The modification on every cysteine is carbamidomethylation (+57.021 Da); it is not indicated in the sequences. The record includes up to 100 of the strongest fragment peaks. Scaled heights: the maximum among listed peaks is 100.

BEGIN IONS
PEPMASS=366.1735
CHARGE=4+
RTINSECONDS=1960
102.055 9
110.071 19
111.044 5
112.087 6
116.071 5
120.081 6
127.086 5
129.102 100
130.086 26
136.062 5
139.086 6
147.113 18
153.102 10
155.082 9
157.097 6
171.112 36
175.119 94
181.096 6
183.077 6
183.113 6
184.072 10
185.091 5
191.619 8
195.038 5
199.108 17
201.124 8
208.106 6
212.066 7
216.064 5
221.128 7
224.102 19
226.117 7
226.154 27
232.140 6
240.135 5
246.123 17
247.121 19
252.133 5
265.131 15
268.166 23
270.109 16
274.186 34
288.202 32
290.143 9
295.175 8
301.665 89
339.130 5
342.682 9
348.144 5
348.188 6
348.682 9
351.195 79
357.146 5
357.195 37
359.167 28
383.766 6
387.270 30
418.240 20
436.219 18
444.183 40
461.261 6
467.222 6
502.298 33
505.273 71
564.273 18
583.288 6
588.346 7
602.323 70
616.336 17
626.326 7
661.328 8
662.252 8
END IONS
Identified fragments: y1 = 175.119, y5++ = 301.665, y4 = 505.273, y5 = 602.323, a2 = 171.112, a3 = 268.166, y3 = 418.240, y8++ = 436.219, b2 = 199.108, PGD internal = 270.109, y2 = 290.143, PKS[Phospho]PGD internal = 662.252, b2-H2O = 181.096, imm(R-NH3) = 112.087
Ranked matches:
* TPPKS[Phospho]PGDPSKDR (0.90)
* T[Phospho]PPKSPGDPSKDR (0.05)
Same sequence; the site is what is uncertain.
Modified residues: phosphorylation on S5 | Calculated monoisotopic mass: 1460.6661 Da | Error: -0.8 ppm | Share of listed intensity explained: 36% | Cleavages seen: 7 of 12 | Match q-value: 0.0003 | Precursor neutral mass: 1460.665 Da | Order not fixed by the main ion series: T1-P2, P3-S5, P6-D8

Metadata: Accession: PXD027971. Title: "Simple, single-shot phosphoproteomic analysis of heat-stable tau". Species in the dataset: Macaca mulatta and Rattus norvegicus. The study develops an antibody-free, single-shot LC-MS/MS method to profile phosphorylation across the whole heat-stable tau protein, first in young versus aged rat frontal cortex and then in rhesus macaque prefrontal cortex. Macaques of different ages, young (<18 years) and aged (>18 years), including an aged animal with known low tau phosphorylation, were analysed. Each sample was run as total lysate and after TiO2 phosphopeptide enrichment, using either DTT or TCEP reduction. Experimental condition: material: dorsolateral prefrontal cortex; time: 28.6 years of age; age group: aged; extract: heat-stable fraction, TiO2 phosphopeptide enrichment. Digestion enzyme: trypsin. Run on Q Exactive.